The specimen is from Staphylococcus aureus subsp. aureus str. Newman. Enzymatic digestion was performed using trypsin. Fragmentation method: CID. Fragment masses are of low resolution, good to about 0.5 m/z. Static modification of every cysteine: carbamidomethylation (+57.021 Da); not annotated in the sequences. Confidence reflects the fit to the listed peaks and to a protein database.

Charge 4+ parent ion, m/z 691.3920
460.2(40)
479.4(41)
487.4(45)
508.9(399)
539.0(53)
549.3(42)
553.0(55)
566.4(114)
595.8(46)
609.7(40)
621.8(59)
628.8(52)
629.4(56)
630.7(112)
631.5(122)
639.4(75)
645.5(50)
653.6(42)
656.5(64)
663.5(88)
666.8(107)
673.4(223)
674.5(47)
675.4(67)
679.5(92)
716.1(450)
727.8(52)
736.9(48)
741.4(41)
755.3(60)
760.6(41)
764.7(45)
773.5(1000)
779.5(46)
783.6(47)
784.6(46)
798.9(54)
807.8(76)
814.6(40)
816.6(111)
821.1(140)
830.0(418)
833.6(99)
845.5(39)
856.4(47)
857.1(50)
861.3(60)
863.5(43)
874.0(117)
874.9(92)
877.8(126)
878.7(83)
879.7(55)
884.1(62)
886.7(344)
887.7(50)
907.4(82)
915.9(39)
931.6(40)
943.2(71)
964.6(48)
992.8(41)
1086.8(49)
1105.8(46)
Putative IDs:
  EK(+8.01)EGLLTVLILDGLEDPHNLGSILR(+10.01), probability 0.99
Formula: C110[13C]12H206N26[15N]6O39
Monoisotopic mass: 2761.5345 Da
Mass error: +1.6 ppm
Intensity explained: 53%
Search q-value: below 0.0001
Source protein: Putative TrmH family tRNA/rRNA methyltransferase (NWMN_0494, Q9AGT0)
Location: 90-114
Order not shown by the fragments: E1-T7, G13-L14, P17-R25
Matched peaks: 773.5 -> y14²⁺ | 716.1 -> y13²⁺ | 830.0 -> y15²⁺ | 508.9 -> y9²⁺ | 886.7 -> y16²⁺ | 821.1 -> y15-H2O²⁺ | 874.0 -> b16²⁺ | 566.4 -> y10²⁺ | 630.7 -> y11²⁺ | 816.6 -> b15²⁺ | 666.8 -> b12²⁺ | 943.2 -> y17²⁺ | 779.5 -> b7